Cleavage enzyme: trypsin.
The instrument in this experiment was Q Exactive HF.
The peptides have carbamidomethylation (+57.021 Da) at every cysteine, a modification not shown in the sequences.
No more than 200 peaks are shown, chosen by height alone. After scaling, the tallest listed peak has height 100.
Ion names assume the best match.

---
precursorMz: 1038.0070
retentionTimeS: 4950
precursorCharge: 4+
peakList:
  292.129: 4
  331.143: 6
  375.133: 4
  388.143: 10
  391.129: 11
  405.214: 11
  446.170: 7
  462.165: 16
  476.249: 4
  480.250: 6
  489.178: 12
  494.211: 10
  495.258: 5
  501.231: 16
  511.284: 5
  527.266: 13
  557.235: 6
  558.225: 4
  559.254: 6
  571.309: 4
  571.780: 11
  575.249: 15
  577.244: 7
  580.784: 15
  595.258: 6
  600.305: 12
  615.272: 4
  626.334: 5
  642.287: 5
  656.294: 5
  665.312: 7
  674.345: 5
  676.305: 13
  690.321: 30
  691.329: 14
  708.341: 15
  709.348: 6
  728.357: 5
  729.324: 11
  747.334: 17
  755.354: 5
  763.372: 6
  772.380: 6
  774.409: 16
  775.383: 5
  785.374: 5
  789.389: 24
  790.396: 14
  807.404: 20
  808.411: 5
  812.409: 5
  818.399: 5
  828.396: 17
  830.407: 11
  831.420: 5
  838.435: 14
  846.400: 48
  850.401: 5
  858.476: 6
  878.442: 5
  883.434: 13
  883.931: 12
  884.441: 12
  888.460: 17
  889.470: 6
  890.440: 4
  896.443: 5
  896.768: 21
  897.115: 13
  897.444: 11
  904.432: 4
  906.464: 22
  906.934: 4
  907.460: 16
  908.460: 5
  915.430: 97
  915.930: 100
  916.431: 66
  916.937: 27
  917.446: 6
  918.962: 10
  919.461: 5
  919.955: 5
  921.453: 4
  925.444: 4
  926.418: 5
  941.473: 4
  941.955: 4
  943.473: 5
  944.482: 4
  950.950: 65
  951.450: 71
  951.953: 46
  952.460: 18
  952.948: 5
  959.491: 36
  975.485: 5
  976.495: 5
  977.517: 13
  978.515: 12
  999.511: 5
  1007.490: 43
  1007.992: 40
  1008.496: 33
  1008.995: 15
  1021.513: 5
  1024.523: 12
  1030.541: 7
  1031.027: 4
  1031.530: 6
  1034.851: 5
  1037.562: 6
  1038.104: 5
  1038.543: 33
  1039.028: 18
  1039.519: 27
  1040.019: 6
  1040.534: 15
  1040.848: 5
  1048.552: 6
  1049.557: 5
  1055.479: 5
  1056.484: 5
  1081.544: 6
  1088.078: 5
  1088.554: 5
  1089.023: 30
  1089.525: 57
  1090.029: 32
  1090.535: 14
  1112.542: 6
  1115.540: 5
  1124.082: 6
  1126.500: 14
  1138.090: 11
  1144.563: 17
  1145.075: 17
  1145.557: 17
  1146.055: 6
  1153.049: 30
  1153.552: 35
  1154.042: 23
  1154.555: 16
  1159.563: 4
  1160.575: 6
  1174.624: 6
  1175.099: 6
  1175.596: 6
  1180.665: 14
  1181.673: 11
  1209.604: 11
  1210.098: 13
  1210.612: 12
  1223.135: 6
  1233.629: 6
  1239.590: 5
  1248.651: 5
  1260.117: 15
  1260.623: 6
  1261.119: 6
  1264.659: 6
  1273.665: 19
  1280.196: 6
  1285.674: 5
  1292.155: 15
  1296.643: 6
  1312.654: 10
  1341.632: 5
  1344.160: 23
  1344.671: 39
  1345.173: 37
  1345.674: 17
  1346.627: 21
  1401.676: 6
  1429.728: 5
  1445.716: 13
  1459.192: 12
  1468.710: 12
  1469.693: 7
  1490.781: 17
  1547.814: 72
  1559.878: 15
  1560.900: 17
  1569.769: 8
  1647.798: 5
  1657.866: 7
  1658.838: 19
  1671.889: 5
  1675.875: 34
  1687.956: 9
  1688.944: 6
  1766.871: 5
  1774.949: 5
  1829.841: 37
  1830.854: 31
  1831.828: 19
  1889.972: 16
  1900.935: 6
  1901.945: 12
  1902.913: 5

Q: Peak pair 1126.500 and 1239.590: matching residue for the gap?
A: The interval measures 113.090 and matches leucine or isoleucine (L/I), residue mass 113.084.

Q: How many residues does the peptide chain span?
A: 39 residues long.

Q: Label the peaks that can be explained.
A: 495.258 -> y4 | 642.287 -> y5 +M(ox) | 926.418 -> y7 +HF | 1126.500 -> y9 +AE | 1239.590 -> y10 +L | 785.374 -> y14^2 | 1829.841 -> y16 +PY | 915.430 -> y16^2 | 950.950 -> y17^2 +A | 1007.490 -> y18^2 +L | 1089.023 -> y19^2 +Y | 1153.049 -> y20^2 +Q | 1209.604 -> y21^2 +L | 1260.117 -> y22^2 +T | 1344.160 -> y24^2 +PA | 896.443 -> y24^3 | 1401.676 -> y25^2 +D | 331.143 -> b4 | 494.211 -> b5 +Y | 595.258 -> b6 +T | 708.341 -> b7 +I | 807.404 -> b8 +V | 906.464 -> b9 +V | 977.517 -> b10 +A | 1048.552 -> b11 +A | 1233.629 -> b13 +NA | 883.434 -> y16-CH4SO^2 | 941.955 -> y17-H2O^2 | 577.244 -> b6-H2O | 690.321 -> b7-H2O | 789.389 -> b8-H2O | 888.460 -> b9-H2O | 959.491 -> b10-H2O | 1030.541 -> b11-H2O | 292.129 -> int. QY | 405.214 -> int. LQY | 476.249 -> int. QYLA | 511.284 -> int. PATLQ | 691.329 -> b7-H2O iso1 | 709.348 -> b7 iso1 | 790.396 -> b8-H2O iso1 | 808.411 -> b8 iso1 | 883.931 -> y16-CH4SO^2 iso1 | 889.470 -> b9-H2O iso1 | 907.460 -> b9 iso1 | 908.460 -> b9 iso2 | 915.930 -> y16^2 iso1 | 916.431 -> y16^2 iso2 | 916.937 -> y16^2 iso3 | 951.450 -> y17^2 iso1 | 951.953 -> y17^2 iso2 | 952.460 -> y17^2 iso3 | 978.515 -> b10 iso1 | 1007.992 -> y18^2 iso1 | 1008.496 -> y18^2 iso2 | 1008.995 -> y18^2 iso3 | 1049.557 -> b11 iso1 | 1089.525 -> y19^2 iso1 | 1090.029 -> y19^2 iso2 | 1090.535 -> y19^2 iso3 | 1153.552 -> y20^2 iso1 | 1210.098 -> y21^2 iso1 | 1260.623 -> y22^2 iso1 | 1261.119 -> y22^2 iso2 | 1344.671 -> y24^2 iso1 | 1345.173 -> y24^2 iso2 | 1345.674 -> y24^2 iso3 | 1830.854 -> y16 iso1

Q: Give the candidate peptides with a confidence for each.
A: GAMAYTIVVAANANDPATLQYLAPYTGATLAEHFM(ox)YQGK 99%

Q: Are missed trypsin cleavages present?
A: No missed cleavages.

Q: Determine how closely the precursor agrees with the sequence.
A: The theoretical value, m/z 1038.0079, yields a relative error of -0.8 ppm.

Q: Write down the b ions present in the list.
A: b4, b5, b6, b7, b8, b9, b10, b11 and b13.